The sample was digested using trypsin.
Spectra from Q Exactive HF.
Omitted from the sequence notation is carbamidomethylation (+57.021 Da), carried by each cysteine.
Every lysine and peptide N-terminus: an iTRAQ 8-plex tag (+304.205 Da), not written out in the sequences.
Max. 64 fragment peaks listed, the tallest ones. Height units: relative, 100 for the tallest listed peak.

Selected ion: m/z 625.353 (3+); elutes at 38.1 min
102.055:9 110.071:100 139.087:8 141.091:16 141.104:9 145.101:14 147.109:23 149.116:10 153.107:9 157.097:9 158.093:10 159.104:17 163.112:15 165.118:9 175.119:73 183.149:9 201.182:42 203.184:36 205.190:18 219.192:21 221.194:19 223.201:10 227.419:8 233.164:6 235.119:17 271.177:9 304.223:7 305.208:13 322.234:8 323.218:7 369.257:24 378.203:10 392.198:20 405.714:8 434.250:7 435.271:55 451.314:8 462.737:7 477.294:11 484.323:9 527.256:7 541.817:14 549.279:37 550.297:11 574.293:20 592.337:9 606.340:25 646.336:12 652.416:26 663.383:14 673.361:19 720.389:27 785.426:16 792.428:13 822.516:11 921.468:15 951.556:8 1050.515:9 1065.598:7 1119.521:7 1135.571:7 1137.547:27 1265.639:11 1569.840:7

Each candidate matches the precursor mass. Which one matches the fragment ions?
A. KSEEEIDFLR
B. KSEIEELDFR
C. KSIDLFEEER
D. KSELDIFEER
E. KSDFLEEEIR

Answer: A
Matched b and y ions: 13 for A, 7 for B, 4 for C, 6 for D and 4 for E.

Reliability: confident
What each peak is: 102.055: imm E | 158.093: y1-NH3 | 175.119: y1 | 271.177: y2-NH3 | 369.257: b1^2+ | 435.271: y3 | 477.294: b3^2+ | 541.817: b4^2+ | 550.297: y4 | 606.340: b5^2+ | 663.383: y5 | 720.389: b7^2+ | 785.426: b8-NH3^2+ | 792.428: y6 | 921.468: y7 | 1050.515: y8 | 1065.598: b4-NH3 | 1119.521: y9-H2O | 1137.547: y9 | 1569.840: b8-NH3